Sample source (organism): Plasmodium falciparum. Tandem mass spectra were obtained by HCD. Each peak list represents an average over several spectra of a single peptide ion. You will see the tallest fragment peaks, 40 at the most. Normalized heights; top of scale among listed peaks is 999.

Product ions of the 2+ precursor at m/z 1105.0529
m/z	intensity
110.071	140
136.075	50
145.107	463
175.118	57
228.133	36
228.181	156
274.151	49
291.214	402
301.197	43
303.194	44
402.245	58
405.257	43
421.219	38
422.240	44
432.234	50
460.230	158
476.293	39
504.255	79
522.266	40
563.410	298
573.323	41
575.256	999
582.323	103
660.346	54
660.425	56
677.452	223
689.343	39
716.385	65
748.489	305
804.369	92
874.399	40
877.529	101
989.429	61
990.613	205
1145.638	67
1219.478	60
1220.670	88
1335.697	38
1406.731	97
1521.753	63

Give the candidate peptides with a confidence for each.
(+144.10)-WEDIDADDDLEANK(+144.10)K(+144.10)
How sure: 0.99
Close rivals: -

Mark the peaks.
| m/z | ion |
|---|---|
| 291.214 | y1 |
| 563.410 | y2 |
| 677.452 | y3 |
| 748.489 | y4 |
| 877.529 | y5 |
| 990.613 | y6 |
| 1220.670 | y8 |
| 1335.697 | y9 |
| 1406.731 | y10 |
| 1521.753 | y11 |
| 460.230 | b2 |
| 575.256 | b3 |
| 874.399 | b6 |
| 989.429 | b7 |
| 1219.478 | b9 |
| 660.425 | y3-NH3 |
| 303.194 | a1 |
| 432.234 | a2 |
| 145.107 | cleaved tag |

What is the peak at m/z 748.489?
It is y4 at m/z 748.489: the last 4 residues (ANKK), charge 1+.

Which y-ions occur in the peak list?
y1, y2, y3, y4, y5, y6, y8, y9, y10 and y11.

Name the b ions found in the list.
b2, b3, b6, b7 and b9.